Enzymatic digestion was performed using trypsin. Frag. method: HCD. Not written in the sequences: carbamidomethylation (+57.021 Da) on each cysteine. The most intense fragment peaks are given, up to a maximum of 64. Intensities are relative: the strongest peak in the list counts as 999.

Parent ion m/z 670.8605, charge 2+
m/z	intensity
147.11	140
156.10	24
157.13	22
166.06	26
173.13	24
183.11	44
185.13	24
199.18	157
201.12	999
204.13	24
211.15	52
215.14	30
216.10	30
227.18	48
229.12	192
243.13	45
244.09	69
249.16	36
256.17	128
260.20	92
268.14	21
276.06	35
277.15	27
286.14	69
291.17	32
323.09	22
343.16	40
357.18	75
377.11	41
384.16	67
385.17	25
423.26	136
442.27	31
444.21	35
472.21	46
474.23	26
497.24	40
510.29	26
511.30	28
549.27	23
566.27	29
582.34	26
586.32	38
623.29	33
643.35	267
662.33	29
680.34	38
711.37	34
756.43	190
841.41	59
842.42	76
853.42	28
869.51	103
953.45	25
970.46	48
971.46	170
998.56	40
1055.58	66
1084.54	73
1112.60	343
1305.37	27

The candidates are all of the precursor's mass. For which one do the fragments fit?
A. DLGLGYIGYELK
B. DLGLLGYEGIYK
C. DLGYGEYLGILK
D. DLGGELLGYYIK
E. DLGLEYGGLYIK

Candidate D: DLGGELLGYYIK. Count the b and y ions that match: 6 for A, 6 for B, 6 for C, 14 for D and 7 for E.

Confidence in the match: 0.99
Assigned peaks: 201.12 a(2); 1112.60 y(10); 643.35 y(5); 229.12 b(2); 756.43 y(6); 199.18 internal-LL-CO; 147.11 y(1); 423.26 y(3); 869.51 y(7); 260.20 y(2); 357.18 internal-LGGE; 244.09 internal-GGE; 286.14 b(3); 384.16 internal-GYY; 1055.58 y(9); 227.18 internal-LL; 472.21 b(5); 243.13 internal-EL; 497.24 internal-LGYY; 343.16 b(4); 998.56 y(8); 586.32 y(4); 249.16 internal-YI-CO; 215.14 internal-EL-CO; 277.15 internal-YI